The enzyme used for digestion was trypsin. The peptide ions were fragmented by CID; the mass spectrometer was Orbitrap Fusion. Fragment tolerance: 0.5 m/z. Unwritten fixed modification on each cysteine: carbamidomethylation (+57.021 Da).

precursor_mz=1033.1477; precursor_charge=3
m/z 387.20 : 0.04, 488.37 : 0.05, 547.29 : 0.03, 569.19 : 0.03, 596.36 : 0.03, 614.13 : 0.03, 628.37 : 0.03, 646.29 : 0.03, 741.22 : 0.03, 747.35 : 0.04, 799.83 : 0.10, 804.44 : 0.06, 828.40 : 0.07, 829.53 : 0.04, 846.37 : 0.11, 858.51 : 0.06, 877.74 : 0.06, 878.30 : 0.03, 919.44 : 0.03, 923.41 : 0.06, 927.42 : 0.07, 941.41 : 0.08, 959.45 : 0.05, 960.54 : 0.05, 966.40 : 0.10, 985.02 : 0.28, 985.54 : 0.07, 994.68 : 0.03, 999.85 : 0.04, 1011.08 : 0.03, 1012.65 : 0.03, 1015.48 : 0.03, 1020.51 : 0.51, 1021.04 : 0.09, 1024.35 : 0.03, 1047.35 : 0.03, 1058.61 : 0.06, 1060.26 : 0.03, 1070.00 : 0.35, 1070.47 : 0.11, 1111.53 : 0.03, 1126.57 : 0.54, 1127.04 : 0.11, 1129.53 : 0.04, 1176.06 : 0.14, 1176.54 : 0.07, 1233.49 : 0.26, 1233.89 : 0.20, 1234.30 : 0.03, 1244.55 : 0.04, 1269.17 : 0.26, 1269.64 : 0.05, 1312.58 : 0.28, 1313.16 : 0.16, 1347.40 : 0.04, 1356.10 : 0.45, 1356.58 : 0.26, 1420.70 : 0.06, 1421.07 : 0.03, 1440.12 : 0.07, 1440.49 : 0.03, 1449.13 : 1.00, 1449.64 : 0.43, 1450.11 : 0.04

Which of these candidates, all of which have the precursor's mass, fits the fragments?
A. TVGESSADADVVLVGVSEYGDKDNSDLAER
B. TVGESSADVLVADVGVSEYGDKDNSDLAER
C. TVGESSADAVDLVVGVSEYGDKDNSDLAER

B

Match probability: 0.99
Fragment assignments:
y(4): 488.37
y(7): 804.44
y(8): 919.44
y(14)²⁺: 799.83
y(17)²⁺: 927.42
y(18)²⁺: 985.02
y(19)²⁺: 1020.51
y(20)²⁺: 1070.00
y(21)²⁺: 1126.57
y(22)²⁺: 1176.06
y(23)²⁺: 1233.49
y(24)²⁺: 1269.17
y(25)²⁺: 1312.58
y(26)²⁺: 1356.10
y(27)²⁺: 1420.70
y(28)²⁺: 1449.13
y(28)³⁺: 966.40
b(4): 387.20
b(8): 747.35
b(9): 846.37
b(10): 959.45
b(11): 1058.61
b(12): 1129.53
b(13): 1244.55
b(18)²⁺: 858.51
b(9)-H2O: 828.40
b(12)-H2O: 1111.53
b(9)-H2O+i: 829.53